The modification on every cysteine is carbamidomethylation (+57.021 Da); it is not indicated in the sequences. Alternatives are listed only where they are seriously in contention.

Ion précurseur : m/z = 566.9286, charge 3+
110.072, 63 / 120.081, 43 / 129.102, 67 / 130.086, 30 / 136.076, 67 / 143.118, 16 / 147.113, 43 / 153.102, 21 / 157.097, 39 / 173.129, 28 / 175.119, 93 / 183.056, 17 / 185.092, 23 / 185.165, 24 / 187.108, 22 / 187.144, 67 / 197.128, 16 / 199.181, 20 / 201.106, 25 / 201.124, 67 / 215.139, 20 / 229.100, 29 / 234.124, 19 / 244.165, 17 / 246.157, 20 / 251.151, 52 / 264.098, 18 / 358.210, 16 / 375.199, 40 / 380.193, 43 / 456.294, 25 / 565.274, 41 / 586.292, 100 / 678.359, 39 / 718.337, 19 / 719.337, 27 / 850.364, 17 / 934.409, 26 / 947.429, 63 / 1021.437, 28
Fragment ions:
175.119,y1
375.199,y3
565.274,y4
678.359,y5
251.151,b2
380.193,b3
110.072,imm H
Proposed peptides:
1) LHEPGDEDQLW[+3.9949]AER, uncertain

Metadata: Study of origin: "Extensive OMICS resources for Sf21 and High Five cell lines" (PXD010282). Organisms in this study: Spodoptera frugiperda and Trichoplusia ni. The peptides come from proteins digested with trypsin. The peak lists were processed by MaxQuant, which moves fragments of known charge to their 1+ m/z.